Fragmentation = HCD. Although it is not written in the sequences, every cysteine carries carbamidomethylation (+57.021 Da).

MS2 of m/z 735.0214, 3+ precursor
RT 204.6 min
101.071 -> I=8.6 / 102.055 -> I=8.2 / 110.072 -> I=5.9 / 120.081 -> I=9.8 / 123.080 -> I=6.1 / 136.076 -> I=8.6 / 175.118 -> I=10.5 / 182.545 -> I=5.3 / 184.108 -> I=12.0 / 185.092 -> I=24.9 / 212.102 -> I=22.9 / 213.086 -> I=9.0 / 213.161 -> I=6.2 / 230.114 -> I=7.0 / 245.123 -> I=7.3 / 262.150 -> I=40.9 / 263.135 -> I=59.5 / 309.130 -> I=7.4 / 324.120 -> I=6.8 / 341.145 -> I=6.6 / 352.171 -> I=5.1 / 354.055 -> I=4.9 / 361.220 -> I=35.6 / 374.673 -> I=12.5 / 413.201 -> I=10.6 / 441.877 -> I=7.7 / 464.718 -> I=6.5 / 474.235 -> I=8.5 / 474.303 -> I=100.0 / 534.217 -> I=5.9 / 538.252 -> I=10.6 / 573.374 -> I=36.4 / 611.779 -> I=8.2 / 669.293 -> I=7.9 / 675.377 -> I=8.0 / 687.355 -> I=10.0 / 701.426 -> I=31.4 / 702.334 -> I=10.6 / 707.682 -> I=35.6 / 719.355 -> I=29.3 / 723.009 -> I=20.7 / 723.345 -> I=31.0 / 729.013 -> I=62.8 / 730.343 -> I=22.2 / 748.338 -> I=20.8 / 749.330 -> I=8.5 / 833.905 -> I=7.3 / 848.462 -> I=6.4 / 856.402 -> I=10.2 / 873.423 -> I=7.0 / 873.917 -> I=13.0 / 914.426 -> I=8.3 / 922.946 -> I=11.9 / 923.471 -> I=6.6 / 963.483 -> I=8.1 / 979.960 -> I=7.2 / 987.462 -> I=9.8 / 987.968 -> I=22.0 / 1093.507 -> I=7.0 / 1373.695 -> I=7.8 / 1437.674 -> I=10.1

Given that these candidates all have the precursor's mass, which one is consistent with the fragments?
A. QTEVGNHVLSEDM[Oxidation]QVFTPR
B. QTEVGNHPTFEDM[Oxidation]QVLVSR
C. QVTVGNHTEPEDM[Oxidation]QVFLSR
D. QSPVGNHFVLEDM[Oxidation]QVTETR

B = QTEVGNHPTFEDM[Oxidation]QVLVSR.

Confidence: very high, 99%
Annotation: 101.071 -> a(1)+, 102.055 -> Imm-E, 110.072 -> Imm-H, 120.081 -> Imm-F, 175.118 -> y(1)+, 212.102 -> b(2)-H2O+, 213.086 -> b(2)-NH3+, 213.161 -> internal-VL, 230.114 -> b(2)+, 245.123 -> y(2)-NH3+, 262.150 -> y(2)+, 309.130 -> internal-GNH, 341.145 -> b(3)-H2O+, 361.220 -> y(3)+, 374.673 -> b(7)-H2O++, 474.303 -> y(4)+, 538.252 -> y(9)-NH3++, 573.374 -> y(5)+, 611.779 -> b(11)-H2O++, 669.293 -> b(12)-H2O++, 687.355 -> y(12)-CH4SO++, 701.426 -> y(6)+, 719.355 -> y(12)++, 729.013 -> prec-H2O+++, 748.338 -> b(7)-H2O+, 749.330 -> b(7)-NH3+, 848.462 -> y(7)+, 873.423 -> y(15)++, 873.917 -> y(15)++ iso1, 914.426 -> y(16)-NH3++, 922.946 -> y(16)++, 963.483 -> y(8)+, 987.462 -> y(17)++, 987.968 -> y(17)++ iso1, 1093.507 -> b(10)-H2O+, 1373.695 -> y(12)-CH4SO+